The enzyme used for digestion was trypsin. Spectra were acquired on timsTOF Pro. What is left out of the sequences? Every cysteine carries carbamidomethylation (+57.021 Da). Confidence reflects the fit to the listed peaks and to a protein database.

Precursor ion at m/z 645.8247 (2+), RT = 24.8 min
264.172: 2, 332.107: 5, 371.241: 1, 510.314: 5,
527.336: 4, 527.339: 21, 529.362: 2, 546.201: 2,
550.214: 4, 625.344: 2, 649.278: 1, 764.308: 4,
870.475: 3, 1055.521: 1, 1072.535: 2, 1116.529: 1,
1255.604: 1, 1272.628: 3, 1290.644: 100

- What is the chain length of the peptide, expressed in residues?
  11 amino acid residues.

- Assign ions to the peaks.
  527.339 -> y4+ | 870.475 -> y7+ | 1072.535 -> y9+ | 550.214 -> b5+ | 649.278 -> b6+ | 764.308 -> b7+ | 1116.529 -> b10+ | 510.314 -> y4-NH3+ | 625.344 -> y5-NH3+ | 1290.644 -> prec+ | 332.107 -> int SDE

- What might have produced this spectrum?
  #1 AFSDEVDPVRR (0.99)

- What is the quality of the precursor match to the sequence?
  m/z calculated: 645.8255. Resulting error: -1.2 ppm.

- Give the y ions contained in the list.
  y4, y7 and y9.

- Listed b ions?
  b5, b6, b7 and b10.

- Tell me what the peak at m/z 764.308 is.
  The ion at m/z 764.308 is b7+, corresponding to the first 7 residues (AFSDEVD), charge 1+.